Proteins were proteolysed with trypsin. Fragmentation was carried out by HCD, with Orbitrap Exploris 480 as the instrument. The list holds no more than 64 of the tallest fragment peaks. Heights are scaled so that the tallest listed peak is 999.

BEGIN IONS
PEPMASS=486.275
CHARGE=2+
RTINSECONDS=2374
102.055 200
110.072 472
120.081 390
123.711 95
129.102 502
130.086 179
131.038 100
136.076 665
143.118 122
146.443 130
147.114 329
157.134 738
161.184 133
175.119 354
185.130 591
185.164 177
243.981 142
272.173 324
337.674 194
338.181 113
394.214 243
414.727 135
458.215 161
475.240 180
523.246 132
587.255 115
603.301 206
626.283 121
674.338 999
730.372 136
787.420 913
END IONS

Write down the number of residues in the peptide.
It contains 8 residues.

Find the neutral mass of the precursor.
Mass (neutral) 970.535 Da, computed as (m/z − 1.00728) × 2.

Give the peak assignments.
175.119 = y1 +R, 338.181 = y2 +Y, 475.240 = y3 +H, 603.301 = y4 +Q, 674.338 = y5 +A, 337.674 = y5 2+, 787.420 = y6 +L, 394.214 = y6 2+, 185.130 = b2 +AL, 458.215 = y3-NH3, 157.134 = a2, 110.072 = imm. H, 136.076 = imm. Y

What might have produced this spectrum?
ALLAQHYR (confidence 99%)